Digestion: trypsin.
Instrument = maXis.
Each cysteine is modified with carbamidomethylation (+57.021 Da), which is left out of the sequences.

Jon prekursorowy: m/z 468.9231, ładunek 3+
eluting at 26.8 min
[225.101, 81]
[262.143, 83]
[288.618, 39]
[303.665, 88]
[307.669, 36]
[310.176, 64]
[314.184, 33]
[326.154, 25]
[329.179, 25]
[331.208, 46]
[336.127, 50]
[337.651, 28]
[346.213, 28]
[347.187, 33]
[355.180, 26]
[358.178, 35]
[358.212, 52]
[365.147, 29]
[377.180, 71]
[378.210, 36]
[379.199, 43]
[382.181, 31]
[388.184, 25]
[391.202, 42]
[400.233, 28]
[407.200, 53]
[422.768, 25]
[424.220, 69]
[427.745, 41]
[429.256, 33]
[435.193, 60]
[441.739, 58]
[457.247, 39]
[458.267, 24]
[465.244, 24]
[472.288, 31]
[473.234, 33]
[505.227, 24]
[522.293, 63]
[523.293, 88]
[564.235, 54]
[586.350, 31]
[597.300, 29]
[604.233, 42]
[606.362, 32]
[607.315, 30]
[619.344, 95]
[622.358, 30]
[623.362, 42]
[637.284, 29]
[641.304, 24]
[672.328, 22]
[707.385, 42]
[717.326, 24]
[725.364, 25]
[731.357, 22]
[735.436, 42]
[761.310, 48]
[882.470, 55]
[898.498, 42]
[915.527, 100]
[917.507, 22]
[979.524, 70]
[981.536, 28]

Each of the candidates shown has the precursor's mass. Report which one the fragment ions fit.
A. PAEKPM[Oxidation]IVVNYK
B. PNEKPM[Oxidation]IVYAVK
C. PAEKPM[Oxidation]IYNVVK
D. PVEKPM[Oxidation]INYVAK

Chosen: A (PAEKPM[Oxidation]IVVNYK). Matched b and y ions by option: 10 for A, 0 for B, 7 for C and 0 for D.

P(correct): 98%
Annotated peaks: 262.143 b5^2+ | 310.176 y2 | 329.179 AEK internal | 358.178 PM[Oxidation]I internal | 377.180 VNY internal | 407.200 y3-NH3 | 424.220 y3 | 441.739 b8^2+ | 457.247 PM[Oxidation]IV internal | 523.293 b5 | 622.358 y5 | 735.436 y6 | 882.470 b8 | 915.527 y8-CH4SO | 979.524 y8 | 981.536 b9